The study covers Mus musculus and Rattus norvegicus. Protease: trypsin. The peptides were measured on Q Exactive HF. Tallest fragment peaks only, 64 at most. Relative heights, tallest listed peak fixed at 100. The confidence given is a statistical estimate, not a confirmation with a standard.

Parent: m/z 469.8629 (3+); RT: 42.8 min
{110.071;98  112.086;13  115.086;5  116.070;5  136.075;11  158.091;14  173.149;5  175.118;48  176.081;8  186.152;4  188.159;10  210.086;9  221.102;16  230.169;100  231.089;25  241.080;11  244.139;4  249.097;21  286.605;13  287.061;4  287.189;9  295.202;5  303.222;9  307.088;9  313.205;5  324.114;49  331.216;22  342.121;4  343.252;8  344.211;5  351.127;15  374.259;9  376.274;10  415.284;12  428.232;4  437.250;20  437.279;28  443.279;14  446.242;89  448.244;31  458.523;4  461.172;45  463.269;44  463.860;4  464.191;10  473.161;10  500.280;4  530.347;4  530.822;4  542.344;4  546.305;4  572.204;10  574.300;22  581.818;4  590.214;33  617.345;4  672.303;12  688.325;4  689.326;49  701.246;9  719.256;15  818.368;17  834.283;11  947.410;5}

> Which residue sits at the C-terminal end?
R (arginine).

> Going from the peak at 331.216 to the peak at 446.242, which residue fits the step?
Measured gap 115.026 versus residue mass 115.027: a match to aspartate (D).

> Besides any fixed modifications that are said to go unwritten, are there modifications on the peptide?
Yes, it is modified: a TMT 6/10/11-plex tag on the N-terminus and methylthio (MMTS) blocking on C8.

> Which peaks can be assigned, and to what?
intact tag = 230.169; Imm-H = 110.071; b2 = 446.242; b4 = 689.326; y2 = 324.114; y1 = 175.118; y3 = 461.172; y4 = 590.214; y3 2+ = 231.089; b1 = 331.216; b3 = 574.300; b5 = 818.368; y5 = 719.256; y5-H2O 2+ = 351.127; y1-NH3 = 158.091; y4-H2O 2+ = 286.605; Imm-R-NH3 = 112.086; b4-NH3 = 672.303; y6 = 834.283; y4-H2O = 572.204; p-NH3 3+ = 464.191; y7-NH3 2+ = 473.161; y2-NH3 = 307.088; y5-H2O = 701.246; a1 = 303.222; b6 = 947.410; b2-H2O = 428.232; internal-HC[+45.9877] = 287.061; p-H2O 3+ = 463.860; a3 = 546.305

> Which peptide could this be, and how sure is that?
[+229.1629]-TDQDEEHC[+45.9877]R - 0.99

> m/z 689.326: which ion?
The ion b4 accounts for m/z 689.326: the first 4 residues (TDQD), charge 1+.

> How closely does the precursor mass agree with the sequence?
The error is -6.3 ppm relative to the theoretical m/z of 469.8659.

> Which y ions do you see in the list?
y1, y2, y3, y4, y5 and y6.

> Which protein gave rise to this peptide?
Proteasomal ubiquitin receptor ADRM1 (Adrm1, Q9JKV1, Mus musculus), residues 114 to 122; it is shared, with other genes numbering 2.